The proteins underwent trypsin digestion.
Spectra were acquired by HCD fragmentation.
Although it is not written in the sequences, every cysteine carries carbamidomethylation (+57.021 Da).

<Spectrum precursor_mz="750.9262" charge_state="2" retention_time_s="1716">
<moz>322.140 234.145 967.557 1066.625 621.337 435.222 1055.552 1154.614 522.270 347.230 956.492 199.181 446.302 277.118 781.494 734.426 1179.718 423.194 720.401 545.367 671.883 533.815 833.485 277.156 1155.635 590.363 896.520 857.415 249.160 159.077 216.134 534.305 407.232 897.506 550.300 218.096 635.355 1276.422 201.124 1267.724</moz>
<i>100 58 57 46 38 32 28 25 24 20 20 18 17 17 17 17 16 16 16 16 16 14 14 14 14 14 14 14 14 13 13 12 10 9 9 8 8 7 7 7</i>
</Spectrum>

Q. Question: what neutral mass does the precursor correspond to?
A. Mass (neutral) 1499.838 Da, computed as (m/z − 1.00728) × 2.

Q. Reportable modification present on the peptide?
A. No.

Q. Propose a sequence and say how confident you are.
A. SAYLVADHVVVISK
Est. probability: 99%

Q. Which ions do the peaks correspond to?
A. {"b2": 159.077, "internal IS": 201.124, "y2-H2O": 216.134, "y2": 234.145, "internal YL-CO": 249.160, "internal YL": 277.156, "b3": 322.140, "y3": 347.230, "a4": 407.232, "b4": 435.222, "y4": 446.302, "y10^2": 533.815, "y5": 545.367, "y11^2": 590.363, "y12^2": 671.883, "y7": 781.494, "b8": 857.415, "y8": 896.520, "b9": 956.492, "y9": 967.557, "b10": 1055.552, "y10": 1066.625, "b11": 1154.614, "y11": 1179.718, "b12": 1267.724}

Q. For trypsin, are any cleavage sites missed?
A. Count: 0.

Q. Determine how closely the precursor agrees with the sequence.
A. Using the theoretical m/z of 750.9247, one obtains an error of +2.0 ppm.

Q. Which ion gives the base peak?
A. Peak at m/z 322.140, assigned b3: the first 3 residues (SAY), charge 1+.